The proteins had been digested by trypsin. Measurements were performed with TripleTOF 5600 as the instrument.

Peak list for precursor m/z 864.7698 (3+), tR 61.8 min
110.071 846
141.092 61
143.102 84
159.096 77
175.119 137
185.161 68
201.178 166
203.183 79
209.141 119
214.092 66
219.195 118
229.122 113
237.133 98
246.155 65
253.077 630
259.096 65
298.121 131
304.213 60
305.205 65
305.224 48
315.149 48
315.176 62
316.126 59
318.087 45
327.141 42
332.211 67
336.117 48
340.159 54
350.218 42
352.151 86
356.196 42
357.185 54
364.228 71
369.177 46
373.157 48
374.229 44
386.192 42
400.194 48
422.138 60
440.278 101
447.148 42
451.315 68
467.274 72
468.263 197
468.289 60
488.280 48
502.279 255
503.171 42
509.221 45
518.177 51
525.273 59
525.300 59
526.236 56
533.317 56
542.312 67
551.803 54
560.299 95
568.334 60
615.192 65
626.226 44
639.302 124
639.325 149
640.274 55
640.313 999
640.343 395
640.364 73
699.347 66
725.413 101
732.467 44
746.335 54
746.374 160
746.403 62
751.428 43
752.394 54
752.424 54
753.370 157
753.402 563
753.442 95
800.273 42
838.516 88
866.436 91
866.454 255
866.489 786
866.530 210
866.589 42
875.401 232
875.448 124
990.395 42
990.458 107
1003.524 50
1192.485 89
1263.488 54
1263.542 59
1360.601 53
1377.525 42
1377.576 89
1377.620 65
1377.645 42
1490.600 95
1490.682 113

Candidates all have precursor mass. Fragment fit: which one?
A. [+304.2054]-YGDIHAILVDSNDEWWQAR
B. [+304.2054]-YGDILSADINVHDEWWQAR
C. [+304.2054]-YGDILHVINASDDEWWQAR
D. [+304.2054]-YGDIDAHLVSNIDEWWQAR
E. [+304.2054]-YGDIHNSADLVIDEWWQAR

(C)

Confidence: 0.99
Assignments:
640.313 b3
110.071 immonium H
866.489 b5
753.402 b4
502.279 b6 2+
875.401 y6
746.374 y5
175.119 y1
209.141 int(HV-CO)
1490.682 y12
990.458 y7
440.278 a1
725.413 a4
237.133 int(HV)
560.299 y4
1192.485 y9
1377.576 y11
246.155 y2
316.126 int(EW)
525.300 b2
1263.542 y10
357.185 y3-NH3
551.803 b7 2+
350.218 int(LHV)